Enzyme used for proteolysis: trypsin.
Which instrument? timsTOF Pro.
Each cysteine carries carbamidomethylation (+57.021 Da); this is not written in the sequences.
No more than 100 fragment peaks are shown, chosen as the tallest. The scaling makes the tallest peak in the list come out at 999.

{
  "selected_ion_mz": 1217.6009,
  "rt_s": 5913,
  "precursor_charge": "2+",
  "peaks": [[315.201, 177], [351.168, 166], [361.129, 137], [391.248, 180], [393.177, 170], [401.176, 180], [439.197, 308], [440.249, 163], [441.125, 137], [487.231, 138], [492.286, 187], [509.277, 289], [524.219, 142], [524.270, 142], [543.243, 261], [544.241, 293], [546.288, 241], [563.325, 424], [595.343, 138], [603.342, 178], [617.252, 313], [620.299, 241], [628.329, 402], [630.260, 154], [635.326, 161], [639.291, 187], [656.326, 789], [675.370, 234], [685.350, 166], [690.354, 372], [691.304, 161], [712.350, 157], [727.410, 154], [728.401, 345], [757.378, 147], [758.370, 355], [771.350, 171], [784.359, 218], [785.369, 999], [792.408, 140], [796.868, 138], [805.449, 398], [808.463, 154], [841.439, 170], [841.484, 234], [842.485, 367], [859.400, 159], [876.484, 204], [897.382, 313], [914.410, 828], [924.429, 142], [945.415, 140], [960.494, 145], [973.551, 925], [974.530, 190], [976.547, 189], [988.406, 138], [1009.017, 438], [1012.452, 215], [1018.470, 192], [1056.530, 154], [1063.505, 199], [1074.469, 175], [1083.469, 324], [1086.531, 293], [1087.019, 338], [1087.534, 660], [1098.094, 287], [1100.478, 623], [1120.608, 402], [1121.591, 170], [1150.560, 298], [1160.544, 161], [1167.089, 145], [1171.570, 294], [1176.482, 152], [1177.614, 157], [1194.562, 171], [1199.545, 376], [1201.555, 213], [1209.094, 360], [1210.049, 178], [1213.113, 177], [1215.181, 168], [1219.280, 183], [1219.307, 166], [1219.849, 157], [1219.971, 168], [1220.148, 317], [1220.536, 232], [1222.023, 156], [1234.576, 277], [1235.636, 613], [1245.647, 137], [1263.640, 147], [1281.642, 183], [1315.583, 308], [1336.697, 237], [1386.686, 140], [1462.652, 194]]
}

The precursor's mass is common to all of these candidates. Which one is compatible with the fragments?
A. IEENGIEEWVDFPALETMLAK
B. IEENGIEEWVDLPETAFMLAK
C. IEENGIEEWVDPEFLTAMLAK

(A)
b and y ions that find a matching peak: 12 for A, 8 for B and 8 for C.

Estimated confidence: 0.99
Assignments:
* 563.33 = y(5)
* 805.45 = y(7)
* 876.48 = y(8)
* 973.55 = y(9)
* 1120.61 = y(10)
* 1235.64 = y(11)
* 543.24 = b(5)
* 656.33 = b(6)
* 785.37 = b(7)
* 914.41 = b(8)
* 1100.48 = b(9)
* 1199.55 = b(10)
* 1087.53 = y(19)-H2O^2
* 639.29 = b(6)-NH3
* 897.38 = b(8)-NH3
* 1083.47 = b(9)-NH3
* 628.33 = a(6)
* 757.38 = a(7)
* 1171.57 = a(10)
* 1209.09 = precursor-NH3^2
* 544.24 = int(EEWV)